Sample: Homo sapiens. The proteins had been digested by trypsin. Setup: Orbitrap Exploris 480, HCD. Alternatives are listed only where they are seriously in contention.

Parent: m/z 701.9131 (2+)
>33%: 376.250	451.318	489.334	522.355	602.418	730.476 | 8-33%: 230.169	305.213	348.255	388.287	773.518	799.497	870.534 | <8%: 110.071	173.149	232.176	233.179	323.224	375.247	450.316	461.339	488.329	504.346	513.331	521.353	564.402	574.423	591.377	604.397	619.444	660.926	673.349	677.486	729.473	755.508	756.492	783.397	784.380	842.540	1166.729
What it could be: {"(+304.21)-ALIQC(+47.98)AK(+304.21)": 0.90}
Modifications: a TMTpro tag on the N-terminus, trioxidation on C5 and a TMTpro tag on K7; Formula: C48[13C]14H109N11[15N]4O18S; Share of listed intensity explained: 73%; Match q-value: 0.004; Observed mass: 1401.812 Da; Order not shown by the fragments: none
Peak identities: 305.213 intact tag; 348.255 a1; 376.250 b1; 451.318 y1; 461.339 a2; 489.334 b2; 504.346 y2-H2O; 522.355 y2; 574.423 a3; 602.418 b3; 673.349 y3; 730.476 b4; 783.397 y4-H2O; 784.380 y4-NH3